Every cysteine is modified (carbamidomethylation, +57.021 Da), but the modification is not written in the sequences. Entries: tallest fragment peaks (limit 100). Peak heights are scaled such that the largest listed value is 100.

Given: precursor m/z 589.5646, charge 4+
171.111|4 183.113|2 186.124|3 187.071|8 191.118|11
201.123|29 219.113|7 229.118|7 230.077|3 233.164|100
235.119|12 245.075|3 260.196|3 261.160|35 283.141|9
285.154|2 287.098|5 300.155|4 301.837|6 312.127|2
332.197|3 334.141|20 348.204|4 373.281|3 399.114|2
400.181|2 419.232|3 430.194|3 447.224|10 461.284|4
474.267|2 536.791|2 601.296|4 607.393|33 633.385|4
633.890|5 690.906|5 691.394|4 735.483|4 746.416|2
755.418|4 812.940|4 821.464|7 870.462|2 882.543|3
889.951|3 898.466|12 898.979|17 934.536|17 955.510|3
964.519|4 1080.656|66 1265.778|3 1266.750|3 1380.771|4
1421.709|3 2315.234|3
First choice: LFADLGNDEN[Deamidated]GKPTFKPHLIK
Confidence: strong
Other possibilities: -
Modifications: deamidation on N10
Molecular formula: C108H167N27O32
Intensity explained: 82%
Cleavages seen: 14 of 20
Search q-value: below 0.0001
Protein: DNA ligase (SMACR_00082, A0A8S8ZKB7)
Position in protein: 487-507
Species: Sordaria macrospora
Precursor neutral mass: 2354.229 Da
Residues whose order the peaks leave open: L1-F2, G6-N7, G11-K12, P13-T14, P17-H18, I20-K21
Peak assignments: 233.164 -> a2, 1080.656 -> y9, 261.160 -> b2, 607.393 -> y5, 201.123 -> int. DL-CO, 334.141 -> int. FAD, 898.466 -> y16 2+, 235.119 -> int. PH, 191.118 -> int. FA-CO, 447.224 -> b4, 187.071 -> int. AD, 229.118 -> int. DL, 219.113 -> int. FA, 690.906 -> y12 2+, 287.098 -> int. GND, 633.890 -> y11 2+ 13C, 755.418 -> y13 2+, 735.483 -> y6, 300.155 -> int. ADL, 171.111 -> int. LG, 633.385 -> y11 2+, 348.204 -> int. PHL, 461.284 -> int. PHLI, 812.940 -> y14 2+, 186.124 -> int. GK, 1265.778 -> y11, 373.281 -> y3, 260.196 -> y2, 419.232 -> a4, 882.543 -> y7, 230.077 -> int. ND, 245.075 -> int. DE, 889.951 -> y16-NH3 2+, 332.197 -> b3, 430.194 -> int. EN[Deamidated]GK, 285.154 -> int. LGN, 746.416 -> y13-H2O 2+, 400.181 -> int. DLGN

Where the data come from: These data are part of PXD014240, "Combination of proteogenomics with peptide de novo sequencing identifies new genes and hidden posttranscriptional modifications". The sample is from Sordaria macrospora. Sample conditions: strain: R19027 (wild type); genotype: wild type; genome: PRJNA391581; material: mycelium; time: 7 days; medium: BMM liquid medium; method: trypsin digestion, pH 8. The sample was digested using trypsin.